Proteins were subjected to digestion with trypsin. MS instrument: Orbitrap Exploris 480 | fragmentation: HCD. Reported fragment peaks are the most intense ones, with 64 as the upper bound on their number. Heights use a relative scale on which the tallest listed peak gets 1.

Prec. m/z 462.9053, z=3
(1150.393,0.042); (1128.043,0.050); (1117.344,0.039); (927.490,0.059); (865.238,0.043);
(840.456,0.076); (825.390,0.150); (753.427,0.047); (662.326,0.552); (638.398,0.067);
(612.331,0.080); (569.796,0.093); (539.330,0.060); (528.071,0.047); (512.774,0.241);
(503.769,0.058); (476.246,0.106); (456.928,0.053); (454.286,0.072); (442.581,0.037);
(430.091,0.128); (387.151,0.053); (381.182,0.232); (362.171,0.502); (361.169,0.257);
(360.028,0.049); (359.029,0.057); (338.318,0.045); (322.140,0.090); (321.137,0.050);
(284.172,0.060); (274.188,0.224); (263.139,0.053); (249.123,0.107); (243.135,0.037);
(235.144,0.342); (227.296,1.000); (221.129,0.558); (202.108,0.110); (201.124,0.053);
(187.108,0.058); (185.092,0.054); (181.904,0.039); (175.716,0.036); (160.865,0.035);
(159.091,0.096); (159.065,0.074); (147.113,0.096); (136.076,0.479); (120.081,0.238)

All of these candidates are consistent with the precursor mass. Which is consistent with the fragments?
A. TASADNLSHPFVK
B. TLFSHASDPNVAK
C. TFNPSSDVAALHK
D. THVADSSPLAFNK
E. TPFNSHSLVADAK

Option C: TFNPSSDVAALHK. b and y ion matches: 1 for A, 1 for B, 10 for C, 1 for D and 3 for E.

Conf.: near certain, 99%
Fragment annotation: y1 at 147.11 | y2 at 284.17 | y5 at 539.33 | y6 at 638.40 | y7 at 753.43 | y8 at 840.46 | y9 at 927.49 | y10(2+) at 512.77 | y11(2+) at 569.80 | b2 at 249.12 | y10-18(2+) at 503.77 | a2 at 221.13 | int PSSD at 387.15 | imm(F) at 120.08